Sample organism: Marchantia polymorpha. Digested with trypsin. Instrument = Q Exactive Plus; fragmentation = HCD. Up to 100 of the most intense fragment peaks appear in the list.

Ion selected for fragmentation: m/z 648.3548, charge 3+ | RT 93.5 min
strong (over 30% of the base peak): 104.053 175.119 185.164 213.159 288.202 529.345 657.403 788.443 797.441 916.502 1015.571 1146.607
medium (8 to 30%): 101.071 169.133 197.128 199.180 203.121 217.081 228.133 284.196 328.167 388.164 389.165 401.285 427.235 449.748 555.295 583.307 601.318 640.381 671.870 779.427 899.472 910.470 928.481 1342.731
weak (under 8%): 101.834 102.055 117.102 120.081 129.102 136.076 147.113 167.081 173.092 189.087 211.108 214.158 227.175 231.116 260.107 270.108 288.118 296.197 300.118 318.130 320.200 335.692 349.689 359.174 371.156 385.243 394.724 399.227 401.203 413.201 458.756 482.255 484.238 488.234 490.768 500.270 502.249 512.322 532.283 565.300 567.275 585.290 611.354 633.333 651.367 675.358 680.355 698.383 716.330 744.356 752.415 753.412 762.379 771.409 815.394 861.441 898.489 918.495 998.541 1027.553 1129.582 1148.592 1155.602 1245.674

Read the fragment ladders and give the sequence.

The precursor appears at m/z 648.3548 with charge 3+; its neutral mass is 1942.043 Da.

y series | from C-terminus | start H2O + H+ (19.018):
y1 175.119: +156.101 = R
y2 288.202: +113.083 = L/I
y3 401.285: +113.083 = L/I
y4 529.345: +128.060 = Q
y5 657.403: +128.058 = Q
y6 788.443: +131.040 = M
y7 916.502: +128.059 = Q
y8 1015.571: +99.069 = V
y9 1146.607: +131.036 = M
y10 1245.674: +99.067 = V
y11 1342.731: +97.057 = P
Step from the final y ion to the whole peptide (MH+): 600.32 = a gap, not read here

Here is the b series, read from the N-terminus and starting from a proton (1.007):
b2 213.159: +212.152 = a mass that would fit L/I + V
b3 284.196: +71.037 = A
b4 385.243: +101.047 = T
b5 500.270: +115.027 = D
b6 601.318: +101.048 = T
b8 797.441: +196.123 = a mass that would fit P + V
b9 928.481: +131.040 = M
b10 1027.553: +99.072 = V
b11 1155.602: +128.049 = Q

That gives {212.152}ATDTPVMVQMQQLLR; these steps do not settle the rest. I and L are not distinguished.

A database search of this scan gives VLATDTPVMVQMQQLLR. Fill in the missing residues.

212.152 Da is VL, whose residues add up to 212.152.
Whole peptide: calculated 1942.038 Da, measured 1942.043.

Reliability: high, 99%
Annotation:
mz,ion
788.44,y6
916.50,y7
185.16,a2
104.05,immonium M
657.40,y5
213.16,b2
175.12,y1
1015.57,y8
797.44,b8
529.35,y4
288.20,y2
1146.61,y9
101.07,immonium Q
601.32,b6
928.48,b9
899.47,y7-NH3
1342.73,y11
583.31,b6-H2O
197.13,int PV
401.29,y3
228.13,int VQ
169.13,int PV-CO
203.12,int VM-CO
671.87,y11++
779.43,b8-H2O
910.47,b9-H2O
328.17,int PVM
217.08,int TD
389.17,int ATDT
199.18,int LL-CO
284.20,b3
427.24,int PVMV
640.38,y5-NH3
388.16,int QMQ
555.30,int PVMVQ
998.54,y8-NH3
359.17,int MVQ
288.12,int ATD
1129.58,y9-NH3
231.12,int VM
260.11,int QM
318.13,int TDT
458.76,y7++
173.09,int AT
680.36,b7-H2O
1245.67,y10
1155.60,b11
500.27,b5
401.20,int LATD
227.18,int LL
565.30,y9-NH3++
413.20,int DTPV
394.72,y6++
270.11,int ATD-H2O
385.24,b4
300.12,int TDT-H2O
189.09,int TD-CO
482.26,b5-H2O
1027.55,b10
512.32,y4-NH3